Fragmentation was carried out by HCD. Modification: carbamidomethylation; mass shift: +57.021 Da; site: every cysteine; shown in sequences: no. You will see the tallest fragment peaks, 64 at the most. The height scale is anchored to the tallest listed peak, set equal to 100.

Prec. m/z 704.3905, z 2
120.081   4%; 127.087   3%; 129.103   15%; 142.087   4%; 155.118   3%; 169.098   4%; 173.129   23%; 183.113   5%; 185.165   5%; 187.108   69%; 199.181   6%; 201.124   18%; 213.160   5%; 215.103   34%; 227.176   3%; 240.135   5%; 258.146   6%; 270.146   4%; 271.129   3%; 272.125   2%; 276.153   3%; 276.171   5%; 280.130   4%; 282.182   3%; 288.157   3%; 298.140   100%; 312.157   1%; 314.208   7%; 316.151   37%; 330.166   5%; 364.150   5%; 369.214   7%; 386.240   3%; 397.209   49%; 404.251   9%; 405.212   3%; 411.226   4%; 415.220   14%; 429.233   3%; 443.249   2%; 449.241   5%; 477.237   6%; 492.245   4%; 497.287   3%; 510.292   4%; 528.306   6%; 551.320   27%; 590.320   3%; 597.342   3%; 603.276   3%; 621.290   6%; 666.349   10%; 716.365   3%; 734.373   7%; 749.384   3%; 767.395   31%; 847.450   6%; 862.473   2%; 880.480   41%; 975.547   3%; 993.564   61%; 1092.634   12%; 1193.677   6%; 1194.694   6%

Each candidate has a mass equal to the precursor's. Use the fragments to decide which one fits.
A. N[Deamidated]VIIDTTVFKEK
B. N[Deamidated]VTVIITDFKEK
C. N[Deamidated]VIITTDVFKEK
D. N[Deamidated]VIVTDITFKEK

B, which is N[Deamidated]VTVIITDFKEK.

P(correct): 99%
Identified fragments: y2 (276.153), y3 (404.251), y4 (551.320), y5 (666.349), y6 (767.395), y7 (880.480), y8 (993.564), y8^2 (497.287), y9 (1092.634), y10 (1193.677), y10^2 (597.342), b2 (215.103), b3 (316.151), b4 (415.220), b5 (528.306), y1-H2O (129.103), y2-H2O (258.146), y3-H2O (386.240), y6-H2O (749.384), y7-H2O (862.473), y8-H2O (975.547), b3-H2O (298.140), b4-H2O (397.209), b5-H2O (510.292), a2 (187.108), a3 (288.157), internal VT-CO (173.129), internal VT-H2O (183.113), internal VI-CO (185.165), internal II-CO (199.181), internal VT (201.124), internal VI (213.160), internal II (227.176), internal FK (276.171), internal ITD-H2O (312.157), internal TVI (314.208), internal ITD (330.166), internal TDF (364.150), internal FKE (405.212), internal IITD (443.249), internal ITDF (477.237), internal TDFK (492.245), Imm-F (120.081)